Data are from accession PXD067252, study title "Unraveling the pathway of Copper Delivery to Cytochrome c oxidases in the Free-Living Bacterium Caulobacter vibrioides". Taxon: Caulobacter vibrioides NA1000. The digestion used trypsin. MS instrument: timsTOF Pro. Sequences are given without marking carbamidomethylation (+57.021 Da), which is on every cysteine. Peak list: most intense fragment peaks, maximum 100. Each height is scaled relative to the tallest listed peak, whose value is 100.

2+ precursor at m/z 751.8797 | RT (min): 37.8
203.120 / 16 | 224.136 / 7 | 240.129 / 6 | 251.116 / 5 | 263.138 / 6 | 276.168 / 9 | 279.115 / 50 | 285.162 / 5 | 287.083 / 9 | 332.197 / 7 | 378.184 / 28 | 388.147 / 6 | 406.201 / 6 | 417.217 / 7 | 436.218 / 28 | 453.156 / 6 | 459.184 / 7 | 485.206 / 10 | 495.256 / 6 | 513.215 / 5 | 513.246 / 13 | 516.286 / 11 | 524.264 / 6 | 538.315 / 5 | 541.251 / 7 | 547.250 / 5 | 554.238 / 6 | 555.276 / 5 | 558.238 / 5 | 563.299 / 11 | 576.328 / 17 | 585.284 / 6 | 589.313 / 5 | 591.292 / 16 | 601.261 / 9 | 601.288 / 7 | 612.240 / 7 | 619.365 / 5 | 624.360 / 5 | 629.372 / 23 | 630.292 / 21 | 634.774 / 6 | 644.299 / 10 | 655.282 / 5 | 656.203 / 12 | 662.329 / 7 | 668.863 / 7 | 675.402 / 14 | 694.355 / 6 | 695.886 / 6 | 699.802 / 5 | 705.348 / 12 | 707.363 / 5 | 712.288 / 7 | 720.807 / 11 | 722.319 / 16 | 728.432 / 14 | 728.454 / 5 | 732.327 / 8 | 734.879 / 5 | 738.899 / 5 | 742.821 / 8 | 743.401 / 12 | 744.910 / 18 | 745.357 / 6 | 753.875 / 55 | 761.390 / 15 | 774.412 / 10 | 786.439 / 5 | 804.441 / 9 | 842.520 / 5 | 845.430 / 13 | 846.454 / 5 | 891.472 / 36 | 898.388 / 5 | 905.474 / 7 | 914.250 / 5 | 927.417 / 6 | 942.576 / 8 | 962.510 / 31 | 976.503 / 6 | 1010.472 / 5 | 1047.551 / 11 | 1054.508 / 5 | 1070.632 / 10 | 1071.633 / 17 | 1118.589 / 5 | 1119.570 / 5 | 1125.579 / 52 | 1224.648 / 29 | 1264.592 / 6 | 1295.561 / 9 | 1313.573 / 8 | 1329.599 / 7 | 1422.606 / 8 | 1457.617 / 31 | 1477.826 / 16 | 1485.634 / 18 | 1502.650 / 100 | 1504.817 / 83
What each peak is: 576.33 y5 | 675.40 y6 +V | 804.44 y7 +E | 891.47 y8 +S | 962.51 y9 +A | 1125.58 y10 +Y | 563.30 y10^2 | 1224.65 y11 +V | 279.12 b2 +FM | 378.18 b3 +V | 541.25 b4 +Y | 927.42 b8 | 786.44 y7-18 | 1010.47 b9-18
Proposed peptide: FMVYASEVTSQLK
Estimated probability: 99%
Modified residues: none | Formula: C68H107N15O21S | Calculated mass: 1501.7487 Da | Precursor mass error: -2.5 ppm | Intensity explained: 23% | Organism: Caulobacter vibrioides | Observed mass: 1501.745 Da